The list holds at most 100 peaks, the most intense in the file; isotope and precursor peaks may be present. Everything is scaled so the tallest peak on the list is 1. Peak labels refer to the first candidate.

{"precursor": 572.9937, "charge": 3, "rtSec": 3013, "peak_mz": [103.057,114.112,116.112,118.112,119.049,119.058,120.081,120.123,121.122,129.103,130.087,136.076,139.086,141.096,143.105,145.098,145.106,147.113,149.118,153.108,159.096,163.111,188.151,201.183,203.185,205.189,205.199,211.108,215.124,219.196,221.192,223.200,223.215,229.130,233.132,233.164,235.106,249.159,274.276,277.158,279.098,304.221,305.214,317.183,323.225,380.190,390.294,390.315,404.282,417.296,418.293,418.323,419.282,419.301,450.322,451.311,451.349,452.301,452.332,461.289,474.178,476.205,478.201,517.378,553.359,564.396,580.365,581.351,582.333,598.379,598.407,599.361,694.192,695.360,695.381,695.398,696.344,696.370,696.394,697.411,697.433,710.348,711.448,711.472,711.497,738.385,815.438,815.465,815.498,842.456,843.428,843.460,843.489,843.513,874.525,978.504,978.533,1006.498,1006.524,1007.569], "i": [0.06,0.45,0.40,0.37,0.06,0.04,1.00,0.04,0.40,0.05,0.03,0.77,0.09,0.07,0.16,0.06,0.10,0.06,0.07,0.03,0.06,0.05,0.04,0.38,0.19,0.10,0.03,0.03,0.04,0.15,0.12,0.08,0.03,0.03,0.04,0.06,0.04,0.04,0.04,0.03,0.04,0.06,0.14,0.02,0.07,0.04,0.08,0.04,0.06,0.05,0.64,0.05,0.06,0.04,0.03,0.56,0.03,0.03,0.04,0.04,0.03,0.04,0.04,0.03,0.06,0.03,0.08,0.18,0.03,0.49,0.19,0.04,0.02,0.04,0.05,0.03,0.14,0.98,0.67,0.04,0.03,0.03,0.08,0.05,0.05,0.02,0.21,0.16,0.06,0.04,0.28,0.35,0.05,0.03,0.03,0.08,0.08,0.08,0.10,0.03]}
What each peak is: 451.311 is y1; 598.379 is y2; 711.472 is y3; 874.525 is y4; 418.293 is b1; 581.351 is b2; 696.394 is b3; 843.460 is b4; 1006.524 is b5; 390.294 is a1; 553.359 is a2; 136.076 is imm. Y; 114.112 is reporter; 116.112 is reporter; 118.112 is reporter; 120.123 is reporter; 121.122 is reporter; 419.301 is b1 isotope
Call: [iTRAQ8plex]-LYDFYLFK[iTRAQ8plex], 0.99
Modifications: an iTRAQ 8-plex tag on the N-terminus and an iTRAQ 8-plex tag on K8 | Formula: C72[13C]14H125N15[15N]2O19 | Calculated monoisotopic mass: 1715.9748 Da | Matched intensity: 44% | Bonds covered: 7 of 7 | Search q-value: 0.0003 | Protein: Glutamine rich 1 (QRICH1, A0ABI8AT27) | Protein positions: 708-715 | Organism: Felis catus

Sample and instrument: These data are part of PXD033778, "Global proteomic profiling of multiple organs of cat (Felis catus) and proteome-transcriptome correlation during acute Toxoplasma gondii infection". The sample was prepared from Felis catus. Sample details: time: 7 days post-infection. The peptides come from proteins digested with trypsin. Tandem mass spectra were obtained on TripleTOF 5600.